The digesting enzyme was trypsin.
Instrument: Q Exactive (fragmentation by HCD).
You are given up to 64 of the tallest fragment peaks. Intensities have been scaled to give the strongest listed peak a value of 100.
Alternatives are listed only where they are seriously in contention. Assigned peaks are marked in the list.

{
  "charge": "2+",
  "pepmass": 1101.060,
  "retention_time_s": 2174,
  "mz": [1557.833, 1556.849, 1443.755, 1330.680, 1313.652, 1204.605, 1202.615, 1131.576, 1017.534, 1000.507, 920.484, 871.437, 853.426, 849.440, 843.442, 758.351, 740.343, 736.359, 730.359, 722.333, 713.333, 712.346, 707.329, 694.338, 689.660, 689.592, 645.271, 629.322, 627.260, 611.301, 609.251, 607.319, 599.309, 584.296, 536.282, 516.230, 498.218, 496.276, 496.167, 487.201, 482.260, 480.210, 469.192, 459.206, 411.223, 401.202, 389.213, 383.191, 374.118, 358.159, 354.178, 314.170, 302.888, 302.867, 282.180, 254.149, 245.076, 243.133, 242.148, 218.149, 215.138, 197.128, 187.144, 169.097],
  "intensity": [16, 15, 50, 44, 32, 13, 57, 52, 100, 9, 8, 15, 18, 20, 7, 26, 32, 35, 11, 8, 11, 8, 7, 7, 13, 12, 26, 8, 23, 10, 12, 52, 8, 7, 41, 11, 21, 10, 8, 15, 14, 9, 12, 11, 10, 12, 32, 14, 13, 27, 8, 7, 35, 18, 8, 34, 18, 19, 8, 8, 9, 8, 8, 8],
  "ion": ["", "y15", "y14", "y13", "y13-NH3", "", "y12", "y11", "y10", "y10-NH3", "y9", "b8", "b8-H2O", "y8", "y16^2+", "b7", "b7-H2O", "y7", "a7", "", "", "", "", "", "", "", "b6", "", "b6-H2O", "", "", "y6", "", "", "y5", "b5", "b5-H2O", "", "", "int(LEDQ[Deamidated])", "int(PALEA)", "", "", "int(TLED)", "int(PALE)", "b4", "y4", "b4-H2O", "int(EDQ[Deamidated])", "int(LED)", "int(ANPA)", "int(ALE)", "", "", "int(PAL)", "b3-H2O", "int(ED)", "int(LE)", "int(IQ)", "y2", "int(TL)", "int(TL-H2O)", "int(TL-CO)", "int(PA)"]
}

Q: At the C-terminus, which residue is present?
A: Lysine [K].

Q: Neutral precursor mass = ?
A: From (m/z − 1.00728) × 2 we get 2200.105 Da.

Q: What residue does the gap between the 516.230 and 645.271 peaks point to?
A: The gap comes to 129.041. The residue that fits is glutamine (Q) with deamidation, residue mass 129.043.

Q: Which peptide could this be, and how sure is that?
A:
1) GTLEDQ[Deamidated]IIQANPALEAFGNAK | 99%